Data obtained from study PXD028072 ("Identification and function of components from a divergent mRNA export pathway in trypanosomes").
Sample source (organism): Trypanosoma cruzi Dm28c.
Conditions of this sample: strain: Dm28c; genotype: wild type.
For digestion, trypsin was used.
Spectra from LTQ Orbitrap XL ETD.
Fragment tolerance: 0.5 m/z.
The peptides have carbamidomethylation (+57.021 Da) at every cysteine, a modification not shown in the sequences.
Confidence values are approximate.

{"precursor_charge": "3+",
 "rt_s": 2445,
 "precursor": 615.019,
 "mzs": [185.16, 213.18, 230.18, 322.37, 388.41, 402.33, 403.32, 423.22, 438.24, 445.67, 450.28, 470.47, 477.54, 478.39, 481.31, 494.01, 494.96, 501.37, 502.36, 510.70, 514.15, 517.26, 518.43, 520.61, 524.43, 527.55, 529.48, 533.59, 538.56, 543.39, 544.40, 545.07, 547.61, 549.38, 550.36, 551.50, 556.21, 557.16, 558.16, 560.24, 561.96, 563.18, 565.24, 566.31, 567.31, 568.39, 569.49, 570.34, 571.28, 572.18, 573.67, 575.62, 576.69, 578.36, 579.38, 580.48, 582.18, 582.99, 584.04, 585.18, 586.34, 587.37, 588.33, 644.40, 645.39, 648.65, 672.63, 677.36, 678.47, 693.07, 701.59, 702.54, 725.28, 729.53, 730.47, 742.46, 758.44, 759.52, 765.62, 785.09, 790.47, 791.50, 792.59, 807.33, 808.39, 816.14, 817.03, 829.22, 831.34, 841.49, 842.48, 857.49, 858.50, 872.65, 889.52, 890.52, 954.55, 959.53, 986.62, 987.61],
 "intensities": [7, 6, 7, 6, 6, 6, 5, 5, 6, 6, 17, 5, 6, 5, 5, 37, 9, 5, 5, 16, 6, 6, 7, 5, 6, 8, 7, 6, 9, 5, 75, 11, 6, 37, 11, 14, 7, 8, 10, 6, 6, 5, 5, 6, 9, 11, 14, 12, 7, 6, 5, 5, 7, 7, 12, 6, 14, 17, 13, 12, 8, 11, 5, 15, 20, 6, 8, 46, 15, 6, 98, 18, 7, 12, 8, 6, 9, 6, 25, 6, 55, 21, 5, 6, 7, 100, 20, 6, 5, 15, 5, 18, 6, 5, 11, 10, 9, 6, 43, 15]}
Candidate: VITKGDDKPVIQVQFR
P(correct): 0.99
Mods: none
Chemical formula: C83H139N23O24
Bond coverage: 11 of 15
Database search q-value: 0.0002
Ions assigned: a2 185.16 | b2 213.18 | y3 450.28 | b5-H2O 481.31 | y8^2 494.01 | b10^2 527.55 | y14^3 544.40 | y4 549.38 | y4 M+1 550.36 | y9^2 558.16 | y15^3 582.18 | y5 677.36 | y5 M+1 678.47 | y12^2 701.59 | b7 729.53 | y13^2 765.62 | y6 790.47 | y6 M+1 791.50 | y14^2 816.14 | b8 857.49 | b8 M+1 858.50 | y7 889.52 | b9 954.55 | y8 986.62 | y8 M+1 987.61